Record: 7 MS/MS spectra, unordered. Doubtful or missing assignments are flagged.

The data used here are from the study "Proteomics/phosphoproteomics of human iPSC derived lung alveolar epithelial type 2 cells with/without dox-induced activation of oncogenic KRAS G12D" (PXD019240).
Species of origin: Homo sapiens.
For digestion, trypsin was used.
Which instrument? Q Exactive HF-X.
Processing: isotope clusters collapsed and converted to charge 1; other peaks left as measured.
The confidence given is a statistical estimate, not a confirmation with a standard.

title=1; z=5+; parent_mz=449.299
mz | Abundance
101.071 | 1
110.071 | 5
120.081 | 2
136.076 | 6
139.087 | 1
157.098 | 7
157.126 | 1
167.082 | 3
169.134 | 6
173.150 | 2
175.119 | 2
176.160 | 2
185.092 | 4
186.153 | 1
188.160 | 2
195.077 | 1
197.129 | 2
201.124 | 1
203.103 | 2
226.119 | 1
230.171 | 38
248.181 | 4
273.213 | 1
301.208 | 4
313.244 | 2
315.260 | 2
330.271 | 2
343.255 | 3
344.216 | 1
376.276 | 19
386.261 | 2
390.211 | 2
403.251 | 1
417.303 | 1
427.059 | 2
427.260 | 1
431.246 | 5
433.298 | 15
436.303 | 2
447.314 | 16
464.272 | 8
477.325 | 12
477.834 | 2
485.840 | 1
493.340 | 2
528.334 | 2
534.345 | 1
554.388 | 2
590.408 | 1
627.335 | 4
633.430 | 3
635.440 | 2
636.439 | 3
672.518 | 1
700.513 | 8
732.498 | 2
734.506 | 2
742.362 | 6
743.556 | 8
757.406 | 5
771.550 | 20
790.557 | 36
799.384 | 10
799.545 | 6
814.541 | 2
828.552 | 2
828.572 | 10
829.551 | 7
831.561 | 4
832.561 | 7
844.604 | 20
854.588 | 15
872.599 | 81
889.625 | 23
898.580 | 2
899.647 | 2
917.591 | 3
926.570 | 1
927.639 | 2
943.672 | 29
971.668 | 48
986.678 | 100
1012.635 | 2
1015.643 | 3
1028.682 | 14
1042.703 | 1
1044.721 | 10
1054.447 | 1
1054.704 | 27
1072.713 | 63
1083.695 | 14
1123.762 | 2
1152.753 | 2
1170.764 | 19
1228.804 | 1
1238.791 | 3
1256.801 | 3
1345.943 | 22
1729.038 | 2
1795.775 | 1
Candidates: {"(+229.16)-LK(+229.16)ATVTPSPVK(+229.16)GK(+229.16)": "99%"}
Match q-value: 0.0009; Observed mass: 2241.459 Da; Residues the ladder does not order: P7-S8
Peak labels: [(157.098, "PS-CO internal"), (167.082, "PS-H2O internal"), (169.134, "PV-CO internal"), (185.092, "PS internal"), (197.129, "PV internal"), (201.124, "TV internal"), (230.171, "whole tag"), (315.260, "a1"), (343.255, "b1"), (376.276, "y1"), (433.298, "y2"), (554.388, "PVK(+229.16) internal"), (672.518, "a2"), (700.513, "b2"), (743.556, "a3"), (771.550, "b3"), (790.557, "y3"), (844.604, "a4"), (854.588, "b4-H2O"), (872.599, "b4"), (889.625, "y4"), (943.672, "a5"), (971.668, "b5"), (986.678, "y5"), (1044.721, "a6"), (1054.704, "b6-H2O"), (1072.713, "b6"), (1170.764, "y7"), (1228.804, "a8"), (1238.791, "b8-H2O"), (1256.801, "b8")]

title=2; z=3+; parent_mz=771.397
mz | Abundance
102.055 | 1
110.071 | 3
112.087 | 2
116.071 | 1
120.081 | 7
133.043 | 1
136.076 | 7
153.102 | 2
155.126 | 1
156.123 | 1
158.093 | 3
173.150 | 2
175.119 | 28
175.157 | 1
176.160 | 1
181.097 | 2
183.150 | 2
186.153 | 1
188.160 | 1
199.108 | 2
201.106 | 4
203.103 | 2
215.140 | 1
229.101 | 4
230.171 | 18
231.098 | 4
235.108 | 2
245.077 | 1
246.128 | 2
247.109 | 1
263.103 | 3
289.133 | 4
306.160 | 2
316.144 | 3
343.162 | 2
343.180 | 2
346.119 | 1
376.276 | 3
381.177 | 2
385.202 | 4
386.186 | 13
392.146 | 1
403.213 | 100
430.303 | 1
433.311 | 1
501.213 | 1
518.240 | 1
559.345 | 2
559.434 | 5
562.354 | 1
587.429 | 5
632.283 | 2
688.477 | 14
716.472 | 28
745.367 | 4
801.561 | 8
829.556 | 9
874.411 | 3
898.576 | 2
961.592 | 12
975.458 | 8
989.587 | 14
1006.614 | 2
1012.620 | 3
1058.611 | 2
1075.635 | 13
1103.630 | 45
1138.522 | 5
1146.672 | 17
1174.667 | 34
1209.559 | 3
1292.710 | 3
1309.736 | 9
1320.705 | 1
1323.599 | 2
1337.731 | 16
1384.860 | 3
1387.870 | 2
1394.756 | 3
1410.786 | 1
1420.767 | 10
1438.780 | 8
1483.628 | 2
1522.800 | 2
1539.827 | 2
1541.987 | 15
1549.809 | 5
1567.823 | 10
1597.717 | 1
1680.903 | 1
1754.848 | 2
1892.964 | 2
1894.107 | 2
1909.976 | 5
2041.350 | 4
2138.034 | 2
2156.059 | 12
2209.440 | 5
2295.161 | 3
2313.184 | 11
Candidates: {"(+229.16)-K(+229.16)EIC(+57.02)NAYTELNDPMR": "99%"}
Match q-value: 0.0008; Observed mass: 2311.169 Da; Residues the ladder does not order: none
Peak labels: [(102.055, "imm. E"), (112.087, "imm. R-NH3"), (133.043, "imm. C(cam)"), (136.076, "imm. Y"), (158.093, "y1-NH3"), (175.119, "y1"), (201.106, "PM-CO internal"), (203.103, "TE-CO internal"), (229.101, "PM internal"), (230.171, "whole tag"), (231.098, "TE internal"), (235.108, "AY internal"), (289.133, "y2-NH3"), (306.160, "y2"), (343.162, "LND internal"), (346.119, "C(+57.02)NA internal"), (385.202, "y3-H2O"), (386.186, "y3-NH3"), (403.213, "y3"), (501.213, "y4-NH3"), (518.240, "y4"), (559.434, "a1"), (587.429, "b1"), (632.283, "y5"), (688.477, "a2"), (716.472, "b2"), (745.367, "y6"), (801.561, "a3"), (829.556, "b3"), (874.411, "y7"), (961.592, "a4"), (975.458, "y8"), (989.587, "b4"), (1075.635, "a5"), (1103.630, "b5"), (1138.522, "y9"), (1146.672, "a6"), (1174.667, "b6"), (1209.559, "y10"), (1309.736, "a7"), (1320.705, "b7-NH3"), (1323.599, "y11"), (1337.731, "b7"), (1410.786, "a8"), (1420.767, "b8-H2O"), (1438.780, "b8"), (1483.628, "y12"), (1539.827, "a9"), (1549.809, "b9-H2O"), (1567.823, "b9"), (1680.903, "b10"), (1892.964, "b12-NH3"), (1909.976, "b12")]

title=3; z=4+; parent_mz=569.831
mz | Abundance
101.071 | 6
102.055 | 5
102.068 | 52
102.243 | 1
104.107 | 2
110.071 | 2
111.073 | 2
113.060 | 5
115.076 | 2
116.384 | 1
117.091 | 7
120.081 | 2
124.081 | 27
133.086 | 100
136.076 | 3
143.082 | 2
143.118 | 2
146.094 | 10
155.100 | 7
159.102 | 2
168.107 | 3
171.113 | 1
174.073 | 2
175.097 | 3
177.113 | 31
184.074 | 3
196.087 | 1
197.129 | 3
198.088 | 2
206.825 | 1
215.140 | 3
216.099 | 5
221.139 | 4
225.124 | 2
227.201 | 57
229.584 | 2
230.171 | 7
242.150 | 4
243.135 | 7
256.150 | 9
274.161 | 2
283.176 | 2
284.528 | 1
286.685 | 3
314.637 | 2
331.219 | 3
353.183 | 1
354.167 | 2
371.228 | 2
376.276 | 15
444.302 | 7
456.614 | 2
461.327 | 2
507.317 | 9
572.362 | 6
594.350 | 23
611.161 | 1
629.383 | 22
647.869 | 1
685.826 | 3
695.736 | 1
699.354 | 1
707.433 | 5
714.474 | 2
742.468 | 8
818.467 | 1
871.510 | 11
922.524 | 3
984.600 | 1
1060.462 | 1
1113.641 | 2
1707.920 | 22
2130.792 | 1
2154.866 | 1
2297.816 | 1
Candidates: {"(+229.16)-TLQGLEIELQSQLSMK(+229.16)": "80%", "(+229.16)-TIQGLEIELQSQLSMK(+229.16)": "15%"}
The sequence fits with Ile and with Leu.
Observed mass: 2275.295 Da
Peak labels for the leading candidate: [(101.071, "imm. Q"), (102.055, "imm. E"), (230.171, "whole tag"), (331.219, "b1"), (376.276, "y1"), (444.302, "b2"), (507.317, "y2"), (572.362, "b3"), (594.350, "y3"), (629.383, "b4"), (707.433, "y4"), (714.474, "a5"), (742.468, "b5"), (818.467, "y5-NH3"), (871.510, "b6"), (922.524, "y6"), (984.600, "b7"), (1113.641, "b8")]

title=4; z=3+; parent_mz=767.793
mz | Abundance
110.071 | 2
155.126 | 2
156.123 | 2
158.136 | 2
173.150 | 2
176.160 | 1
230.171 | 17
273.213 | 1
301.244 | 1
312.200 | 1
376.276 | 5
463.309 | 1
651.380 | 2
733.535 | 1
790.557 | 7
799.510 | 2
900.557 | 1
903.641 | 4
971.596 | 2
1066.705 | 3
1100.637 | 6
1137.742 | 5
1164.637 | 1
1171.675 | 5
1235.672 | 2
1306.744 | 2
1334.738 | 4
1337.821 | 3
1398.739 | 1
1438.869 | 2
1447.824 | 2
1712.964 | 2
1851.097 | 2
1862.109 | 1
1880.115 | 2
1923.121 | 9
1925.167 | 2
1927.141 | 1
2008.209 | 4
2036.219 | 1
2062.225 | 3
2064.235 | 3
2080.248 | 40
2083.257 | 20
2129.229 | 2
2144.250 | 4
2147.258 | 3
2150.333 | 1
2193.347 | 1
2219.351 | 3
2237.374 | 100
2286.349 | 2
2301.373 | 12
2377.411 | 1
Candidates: {"(+229.16)-M(+15.99)K(+229.16)ETAEAYLGK(+229.16)K(+229.16)": "90%"}
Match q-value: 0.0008; Observed mass: 2300.357 Da; Residues the ladder does not order: K2-E3, A5-E6
Peak labels: [(230.171, "whole tag"), (376.276, "y1"), (733.535, "y2"), (790.557, "y3"), (799.510, "b3-CH4SO"), (900.557, "b4-CH4SO"), (903.641, "y4"), (971.596, "b5-CH4SO"), (1066.705, "y5"), (1100.637, "b6-CH4SO"), (1137.742, "y6"), (1164.637, "b6"), (1171.675, "b7-CH4SO"), (1235.672, "b7"), (1334.738, "b8-CH4SO"), (1337.821, "y8"), (1398.739, "b8"), (1438.869, "y9"), (1447.824, "b9-CH4SO"), (1862.109, "b11-CH4SO"), (1925.167, "y11"), (2301.373, "parent")]

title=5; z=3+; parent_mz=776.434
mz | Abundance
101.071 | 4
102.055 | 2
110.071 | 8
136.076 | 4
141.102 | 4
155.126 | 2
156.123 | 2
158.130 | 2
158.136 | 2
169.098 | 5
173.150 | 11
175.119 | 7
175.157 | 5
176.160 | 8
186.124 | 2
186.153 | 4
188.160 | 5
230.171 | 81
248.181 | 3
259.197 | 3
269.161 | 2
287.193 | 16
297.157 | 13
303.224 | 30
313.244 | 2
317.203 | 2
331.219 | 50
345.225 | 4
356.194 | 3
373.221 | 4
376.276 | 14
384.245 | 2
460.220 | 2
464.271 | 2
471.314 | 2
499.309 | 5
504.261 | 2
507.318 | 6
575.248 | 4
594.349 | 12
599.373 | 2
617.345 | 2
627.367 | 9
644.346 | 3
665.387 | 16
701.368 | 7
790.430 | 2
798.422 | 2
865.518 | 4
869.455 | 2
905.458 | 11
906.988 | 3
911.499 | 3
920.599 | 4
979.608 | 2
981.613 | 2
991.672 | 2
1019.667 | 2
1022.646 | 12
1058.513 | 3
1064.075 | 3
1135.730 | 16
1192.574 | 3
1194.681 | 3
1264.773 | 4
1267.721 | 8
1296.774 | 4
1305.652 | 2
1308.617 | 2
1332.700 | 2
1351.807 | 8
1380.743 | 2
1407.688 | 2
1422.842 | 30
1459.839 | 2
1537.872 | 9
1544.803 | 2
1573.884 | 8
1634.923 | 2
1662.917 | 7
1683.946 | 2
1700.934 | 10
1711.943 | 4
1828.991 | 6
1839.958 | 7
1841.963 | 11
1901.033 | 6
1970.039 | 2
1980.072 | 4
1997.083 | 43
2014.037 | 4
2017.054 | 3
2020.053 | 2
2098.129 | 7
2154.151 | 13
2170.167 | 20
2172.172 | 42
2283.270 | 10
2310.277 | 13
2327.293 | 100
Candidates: {"(+229.16)-TPAQYDASELK(+229.16)ASMK(+229.16)": "99%"}
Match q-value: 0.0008; Observed mass: 2326.280 Da; Residues the ladder does not order: P2-A3
Peak labels: [(101.071, "imm. Q"), (102.055, "imm. E"), (136.076, "imm. Y"), (230.171, "whole tag"), (297.157, "PAQ internal"), (303.224, "a1"), (331.219, "b1"), (376.276, "y1"), (460.220, "PAQY internal"), (471.314, "a3"), (499.309, "b3"), (507.318, "y2"), (575.248, "PAQYD internal"), (594.349, "y3"), (599.373, "a4"), (627.367, "b4"), (665.387, "y4"), (790.430, "b5"), (905.458, "b6"), (1022.646, "y5"), (1135.730, "y6"), (1192.574, "b9"), (1264.773, "y7"), (1305.652, "b10"), (1351.807, "y8"), (1422.842, "y9"), (1537.872, "y10"), (1634.923, "a11"), (1662.917, "b11"), (1700.934, "y11"), (1828.991, "y12"), (1980.072, "y14-NH3"), (1997.083, "y14"), (2327.293, "parent")]

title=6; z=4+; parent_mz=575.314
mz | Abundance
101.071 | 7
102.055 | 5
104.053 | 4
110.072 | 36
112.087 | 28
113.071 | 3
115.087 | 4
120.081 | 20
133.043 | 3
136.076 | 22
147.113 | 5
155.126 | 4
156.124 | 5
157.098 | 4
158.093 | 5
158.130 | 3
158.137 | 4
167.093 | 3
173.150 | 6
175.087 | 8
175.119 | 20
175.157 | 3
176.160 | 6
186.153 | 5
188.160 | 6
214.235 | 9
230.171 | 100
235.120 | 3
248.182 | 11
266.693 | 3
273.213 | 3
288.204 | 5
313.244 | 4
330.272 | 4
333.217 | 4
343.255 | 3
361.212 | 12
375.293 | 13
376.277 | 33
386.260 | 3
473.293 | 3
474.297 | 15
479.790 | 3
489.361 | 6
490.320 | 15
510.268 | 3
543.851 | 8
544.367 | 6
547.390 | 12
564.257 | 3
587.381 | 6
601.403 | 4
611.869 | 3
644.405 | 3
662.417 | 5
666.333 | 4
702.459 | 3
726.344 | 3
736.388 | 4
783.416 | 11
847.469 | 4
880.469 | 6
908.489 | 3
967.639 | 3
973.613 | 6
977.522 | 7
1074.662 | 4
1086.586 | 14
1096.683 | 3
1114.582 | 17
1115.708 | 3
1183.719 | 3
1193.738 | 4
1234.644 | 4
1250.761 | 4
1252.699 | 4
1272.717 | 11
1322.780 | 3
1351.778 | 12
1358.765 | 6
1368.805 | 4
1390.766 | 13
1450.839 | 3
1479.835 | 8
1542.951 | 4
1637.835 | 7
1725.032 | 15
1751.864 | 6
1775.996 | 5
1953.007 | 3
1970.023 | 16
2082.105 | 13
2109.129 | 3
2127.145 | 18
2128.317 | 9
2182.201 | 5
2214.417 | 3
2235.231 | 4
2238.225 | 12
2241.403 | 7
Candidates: {"(+229.16)-MILGNK(+229.16)C(+57.02)DM(+15.99)NDK(+229.16)R": "90%"}
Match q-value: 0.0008; Observed mass: 2297.227 Da; Residues the ladder does not order: N5-K6, C7-D8, M9-D11
Peak labels: [(104.053, "imm. M"), (112.087, "imm. R-NH3"), (133.043, "imm. C(cam)"), (158.093, "y1-NH3"), (175.119, "y1"), (230.171, "whole tag"), (266.693, "y2++"), (333.217, "a1"), (361.212, "b1"), (474.297, "b2"), (587.381, "b3"), (644.405, "b4"), (908.489, "y5"), (1115.708, "b6"), (1390.766, "b8"), (1637.835, "y9-NH3")]

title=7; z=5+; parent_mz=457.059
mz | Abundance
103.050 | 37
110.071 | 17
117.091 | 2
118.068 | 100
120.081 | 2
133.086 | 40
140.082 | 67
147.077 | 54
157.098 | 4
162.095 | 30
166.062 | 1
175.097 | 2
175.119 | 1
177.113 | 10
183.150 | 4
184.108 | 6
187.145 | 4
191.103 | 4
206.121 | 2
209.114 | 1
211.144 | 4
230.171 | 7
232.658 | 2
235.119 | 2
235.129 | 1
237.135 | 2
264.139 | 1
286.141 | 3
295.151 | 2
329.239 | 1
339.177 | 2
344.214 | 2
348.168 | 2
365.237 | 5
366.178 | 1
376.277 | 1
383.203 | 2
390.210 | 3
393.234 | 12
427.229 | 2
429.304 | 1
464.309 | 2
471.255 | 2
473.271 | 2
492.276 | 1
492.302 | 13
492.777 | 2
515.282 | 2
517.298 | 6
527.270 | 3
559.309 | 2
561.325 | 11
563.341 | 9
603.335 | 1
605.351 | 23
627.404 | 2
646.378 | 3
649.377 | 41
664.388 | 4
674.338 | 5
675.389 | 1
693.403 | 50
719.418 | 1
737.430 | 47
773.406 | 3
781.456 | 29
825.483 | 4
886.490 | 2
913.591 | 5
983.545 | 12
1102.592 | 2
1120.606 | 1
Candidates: {"(+229.16)-YVATLGVEVHPLVFHTNR": "90%"}
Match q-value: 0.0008; Observed mass: 2280.259 Da; Residues the ladder does not order: L5-V9, T16-N17
Peak labels: [(110.071, "imm. H"), (120.081, "imm. F"), (175.119, "y1"), (230.171, "whole tag"), (264.139, "y4++"), (365.237, "a1"), (390.210, "y3"), (393.234, "b1"), (464.309, "a2"), (492.276, "y8++"), (492.302, "b2"), (492.777, "y8++ isotope"), (527.270, "y4"), (563.341, "b3"), (646.378, "b4-H2O"), (664.388, "b4"), (674.338, "y5"), (773.406, "y6"), (886.490, "y7"), (983.545, "y8"), (1102.592, "y9-H2O"), (1120.606, "y9")]